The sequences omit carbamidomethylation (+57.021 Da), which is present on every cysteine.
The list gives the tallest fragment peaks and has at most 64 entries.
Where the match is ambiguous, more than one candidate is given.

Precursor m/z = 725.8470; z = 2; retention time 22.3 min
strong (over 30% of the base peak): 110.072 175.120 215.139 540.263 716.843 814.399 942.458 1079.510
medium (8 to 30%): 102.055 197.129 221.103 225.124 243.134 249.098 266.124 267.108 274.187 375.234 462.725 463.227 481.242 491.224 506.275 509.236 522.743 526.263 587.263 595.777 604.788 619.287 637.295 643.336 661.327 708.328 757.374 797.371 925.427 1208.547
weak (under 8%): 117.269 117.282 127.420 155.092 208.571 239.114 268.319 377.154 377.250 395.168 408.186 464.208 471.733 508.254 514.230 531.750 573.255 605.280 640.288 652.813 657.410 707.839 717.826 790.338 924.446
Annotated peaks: {"814.399": "y7", "942.458": "y8", "110.072": "H immonium", "540.263": "y9^2+", "716.843": "prec-H2O^2+", "215.139": "a2", "1079.510": "y9", "175.120": "y1", "267.108": "int(EH)", "491.224": "b4-H2O", "925.427": "y8-NH3", "643.336": "y5", "249.098": "int(EH-H2O)", "506.275": "y4", "595.777": "y10-H2O^2+", "604.788": "y10^2+", "375.234": "y3", "266.124": "int(HQ)", "509.236": "b4", "1208.547": "y10", "637.295": "b5", "462.725": "y8-H2O^2+", "274.187": "y2", "243.134": "b2", "225.124": "b2-H2O", "661.327": "y11^2+", "619.287": "b5-H2O", "797.371": "y7-NH3", "481.242": "a4", "102.055": "a1", "757.374": "y6", "508.254": "int(IEHQ)", "471.733": "y8^2+", "531.750": "y9-NH3^2+", "924.446": "y8-H2O", "395.168": "int(EHQ)", "464.208": "b8-H2O^2+", "239.114": "int(EH-CO)", "652.813": "y11-NH3^2+", "377.154": "int(EHQ-H2O)"}
Call: EIEHQGNHMTVR
Match probability: 0.99
Matched intensity: 83%; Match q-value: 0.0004; From protein: Retinol-binding protein 5 (RBP5, P82980); Observed mass: 1449.679 Da

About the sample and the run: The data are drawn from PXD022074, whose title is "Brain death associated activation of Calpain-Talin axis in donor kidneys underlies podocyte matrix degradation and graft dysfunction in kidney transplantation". Species: Homo sapiens. Sample details: run type: fraction series; material: kidney cortex biopsy, pooled; fraction: gel slice 22. The peptides result from digestion with trypsin. Instrument | Q Exactive HF.